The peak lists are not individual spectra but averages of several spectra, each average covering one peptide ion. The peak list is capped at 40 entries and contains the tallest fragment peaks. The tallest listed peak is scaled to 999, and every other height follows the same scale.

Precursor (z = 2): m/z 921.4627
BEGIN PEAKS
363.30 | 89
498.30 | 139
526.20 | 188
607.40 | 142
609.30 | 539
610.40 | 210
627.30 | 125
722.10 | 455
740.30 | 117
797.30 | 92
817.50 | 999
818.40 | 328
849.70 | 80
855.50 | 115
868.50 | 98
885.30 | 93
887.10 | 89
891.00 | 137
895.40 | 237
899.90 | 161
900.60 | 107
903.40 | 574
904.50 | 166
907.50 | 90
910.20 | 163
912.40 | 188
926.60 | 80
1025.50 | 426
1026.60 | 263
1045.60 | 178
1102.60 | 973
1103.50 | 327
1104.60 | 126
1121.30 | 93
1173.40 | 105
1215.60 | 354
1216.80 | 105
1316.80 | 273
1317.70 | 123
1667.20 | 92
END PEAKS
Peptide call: E[Glu->pyro-Glu]HNYTIGEVPIAFVDR, confident
Modified residues: cyclisation to pyroglutamate on E1; Theoretical neutral mass: 1840.9108 Da; Intensity explained: 67%; Taxon: Schizosaccharomyces pombe; Residues the ladder does not order: E1-N3, P10-I11, A12-R16
Explained peaks: 817.50 [y7] | 1102.60 [y10] | 609.30 [b5-H2O] | 1025.50 [b9] | 1215.60 [y11] | 818.40 [y7+i] | 1103.50 [y10+i] | 1316.80 [y12] | 1026.60 [b9+i] | 610.40 [b5-H2O+i] | 526.20 [b4] | 912.40 [precursor-H2O²⁺] | 1045.60 [y9] | 607.40 [y5] | 498.30 [a4] | 627.30 [b5] | 1317.70 [y12+i] | 740.30 [b6] | 797.30 [b7] | 363.30 [b3] | 926.60 [b8]

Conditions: The material is from Schizosaccharomyces pombe. Method used for fragmentation: CID. The fragment scans are low resolution (about ±0.5 m/z).